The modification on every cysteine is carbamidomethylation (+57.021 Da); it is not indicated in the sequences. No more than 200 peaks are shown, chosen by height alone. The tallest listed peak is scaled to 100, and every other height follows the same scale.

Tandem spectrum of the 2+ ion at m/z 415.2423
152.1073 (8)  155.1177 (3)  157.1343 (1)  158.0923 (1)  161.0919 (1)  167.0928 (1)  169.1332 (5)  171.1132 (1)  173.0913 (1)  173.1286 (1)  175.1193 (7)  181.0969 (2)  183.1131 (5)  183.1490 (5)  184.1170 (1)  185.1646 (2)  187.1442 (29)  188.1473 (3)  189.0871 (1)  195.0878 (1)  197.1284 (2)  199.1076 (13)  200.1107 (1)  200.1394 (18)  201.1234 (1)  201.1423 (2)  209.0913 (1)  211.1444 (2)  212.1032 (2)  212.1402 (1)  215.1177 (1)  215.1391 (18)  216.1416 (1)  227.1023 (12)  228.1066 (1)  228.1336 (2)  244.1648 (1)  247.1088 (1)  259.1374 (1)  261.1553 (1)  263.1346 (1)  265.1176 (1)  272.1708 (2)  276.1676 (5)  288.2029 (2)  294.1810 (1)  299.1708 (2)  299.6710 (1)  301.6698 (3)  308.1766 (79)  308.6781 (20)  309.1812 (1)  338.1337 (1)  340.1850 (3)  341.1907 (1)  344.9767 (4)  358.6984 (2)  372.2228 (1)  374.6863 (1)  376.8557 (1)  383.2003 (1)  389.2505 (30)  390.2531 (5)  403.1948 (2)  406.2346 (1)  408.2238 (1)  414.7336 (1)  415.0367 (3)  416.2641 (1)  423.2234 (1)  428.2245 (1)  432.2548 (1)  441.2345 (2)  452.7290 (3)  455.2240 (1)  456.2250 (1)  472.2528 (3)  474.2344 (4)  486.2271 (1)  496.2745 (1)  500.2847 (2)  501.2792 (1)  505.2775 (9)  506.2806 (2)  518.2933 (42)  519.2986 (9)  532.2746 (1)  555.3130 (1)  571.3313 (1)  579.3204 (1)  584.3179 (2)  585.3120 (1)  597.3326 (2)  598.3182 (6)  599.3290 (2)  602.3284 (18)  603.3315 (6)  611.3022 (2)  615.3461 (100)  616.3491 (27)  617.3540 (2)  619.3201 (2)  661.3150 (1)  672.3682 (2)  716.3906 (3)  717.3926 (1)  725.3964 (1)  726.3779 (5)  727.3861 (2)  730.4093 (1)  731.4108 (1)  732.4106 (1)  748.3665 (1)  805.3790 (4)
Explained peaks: 175.1193 -> y1, 276.1676 -> y2, 389.2505 -> y3, 518.2933 -> y4, 615.3461 -> y5, 308.1766 -> y5++, 716.3906 -> y6, 358.6984 -> y6++, 215.1391 -> b2, 441.2345 -> b4, 158.0923 -> y1-NH3, 259.1374 -> y2-NH3, 372.2228 -> y3-NH3, 500.2847 -> y4-H2O, 597.3326 -> y5-H2O, 598.3182 -> y5-NH3, 299.1708 -> y5-H2O++, 197.1284 -> b2-H2O, 294.1810 -> b3-H2O, 423.2234 -> b4-H2O, 187.1442 -> a2, 406.2346 -> precursor-H2O++, 171.1132 -> TP-CO internal, 181.0969 -> TP-H2O internal, 199.1076 -> TP internal, 209.0913 -> PE-H2O internal, 227.1023 -> PE internal, 340.1850 -> PEL internal, 188.1473 -> a2 isotope, 200.1107 -> TP internal isotope, 216.1416 -> b2 isotope, 228.1066 -> PE internal isotope, 299.6710 -> y5-H2O++ isotope, 308.6781 -> y5++ isotope, 309.1812 -> y5++ 2nd isotope, 341.1907 -> PEL internal isotope, 390.2531 -> y3 isotope, 519.2986 -> y4 isotope, 616.3491 -> y5 isotope, 617.3540 -> y5 2nd isotope, 717.3926 -> y6 isotope
Sequences that fit: {"LTPELTR": 0.99}
Monoisotopic mass: 828.4705 Da
Backbone bonds with an ion: 6 of 6
Stretches of unproven order: none

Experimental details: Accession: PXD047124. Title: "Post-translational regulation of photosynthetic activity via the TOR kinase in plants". The sample was prepared from Nicotiana benthamiana. Conditions of this sample: material: leaf; treatment: biotin labelling; extract: streptavidin enrichment of biotinylated proteins. Cleaved with trypsin. Instrument: Q Exactive (fragmentation by HCD).